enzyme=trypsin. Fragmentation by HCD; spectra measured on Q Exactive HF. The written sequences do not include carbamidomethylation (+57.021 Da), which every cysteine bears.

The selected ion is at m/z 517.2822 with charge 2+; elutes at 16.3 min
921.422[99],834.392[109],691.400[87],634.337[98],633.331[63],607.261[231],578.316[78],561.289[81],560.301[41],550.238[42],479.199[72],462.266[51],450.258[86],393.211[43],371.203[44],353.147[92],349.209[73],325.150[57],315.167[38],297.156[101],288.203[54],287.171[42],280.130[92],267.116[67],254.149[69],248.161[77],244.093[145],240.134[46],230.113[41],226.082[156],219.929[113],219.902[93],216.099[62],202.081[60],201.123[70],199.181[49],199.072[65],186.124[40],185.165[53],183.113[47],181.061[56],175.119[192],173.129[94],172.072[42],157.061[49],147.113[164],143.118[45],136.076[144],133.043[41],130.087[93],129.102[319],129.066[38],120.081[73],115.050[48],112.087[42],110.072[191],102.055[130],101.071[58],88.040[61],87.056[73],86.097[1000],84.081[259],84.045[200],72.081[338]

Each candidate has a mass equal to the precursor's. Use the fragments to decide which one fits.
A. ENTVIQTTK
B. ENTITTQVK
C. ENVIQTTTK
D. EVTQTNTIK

Choice C (ENVIQTTTK). Matched b and y ion counts: 4 for A, 2 for B, 7 for C and 1 for D.

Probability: 0.99
Identified fragments:
72.081: imm V
84.045: imm E-H2O
84.081: imm K-NH3
86.097: imm L/I
87.056: imm N
101.071: imm Q
102.055: a1
129.102: y1-H2O
130.087: y1-NH3
147.113: y1
216.099: a2
226.082: b2-H2O
244.093: b2
248.161: y2
315.167: a3
325.150: b3-H2O
349.209: y3
450.258: y4
560.301: y5-H2O
561.289: y5-NH3
578.316: y5
691.400: y6